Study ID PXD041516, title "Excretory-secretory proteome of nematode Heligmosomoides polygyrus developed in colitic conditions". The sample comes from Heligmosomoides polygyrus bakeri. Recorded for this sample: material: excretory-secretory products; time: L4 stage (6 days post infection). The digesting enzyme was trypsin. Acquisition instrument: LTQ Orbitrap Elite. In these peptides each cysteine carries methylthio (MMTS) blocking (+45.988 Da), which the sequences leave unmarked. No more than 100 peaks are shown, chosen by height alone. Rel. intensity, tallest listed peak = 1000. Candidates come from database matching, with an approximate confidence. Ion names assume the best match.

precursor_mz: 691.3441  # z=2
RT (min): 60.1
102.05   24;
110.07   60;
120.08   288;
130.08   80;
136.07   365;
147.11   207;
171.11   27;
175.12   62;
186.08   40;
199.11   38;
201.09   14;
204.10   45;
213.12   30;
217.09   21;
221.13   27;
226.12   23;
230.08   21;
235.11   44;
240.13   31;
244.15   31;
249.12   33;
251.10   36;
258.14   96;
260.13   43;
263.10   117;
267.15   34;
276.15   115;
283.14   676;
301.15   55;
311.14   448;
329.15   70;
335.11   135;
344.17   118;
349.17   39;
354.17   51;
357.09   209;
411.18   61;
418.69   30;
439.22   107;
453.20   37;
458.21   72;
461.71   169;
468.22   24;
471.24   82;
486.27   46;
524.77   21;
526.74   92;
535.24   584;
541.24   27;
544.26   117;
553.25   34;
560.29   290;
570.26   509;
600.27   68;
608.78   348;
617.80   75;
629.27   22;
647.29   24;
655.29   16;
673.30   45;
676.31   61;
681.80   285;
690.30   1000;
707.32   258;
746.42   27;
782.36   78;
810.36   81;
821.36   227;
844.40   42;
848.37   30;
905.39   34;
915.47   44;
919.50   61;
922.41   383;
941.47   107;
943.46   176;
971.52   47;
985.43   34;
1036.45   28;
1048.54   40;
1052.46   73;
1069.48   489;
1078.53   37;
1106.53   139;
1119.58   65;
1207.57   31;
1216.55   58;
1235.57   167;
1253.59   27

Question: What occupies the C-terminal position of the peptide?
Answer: Lysine, symbol K.

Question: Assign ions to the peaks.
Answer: 147.11 -> y1 +K, 276.15 -> y2 +E, 439.22 -> y3 +Y, 919.50 -> y8, 1048.54 -> y9 +E, 524.77 -> y9 2+, 1119.58 -> y10 +A, 560.29 -> y10 2+, 617.80 -> y11 2+ +D, 263.10 -> b2 +FD, 676.31 -> b6, 844.40 -> b8 +PA, 943.46 -> b9 +V, 1106.53 -> b10 +Y, 1235.57 -> b11 +E, 258.14 -> y2-H2O, 235.11 -> a2, 915.47 -> a9, 1078.53 -> a10, 1207.57 -> a11, 102.05 -> immonium E, 120.08 -> immonium F, 136.07 -> immonium Y

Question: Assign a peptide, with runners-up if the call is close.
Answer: FDAEGRPAVYEK (confidence 99%)

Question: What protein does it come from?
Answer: F-BAR domain-containing protein (HPBE_LOCUS9834, A0A3P7ZEG5), residues 839 to 850.

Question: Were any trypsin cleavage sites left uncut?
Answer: None.

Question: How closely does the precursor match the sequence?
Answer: The m/z should be 691.3410 in theory, so the error is +4.5 ppm.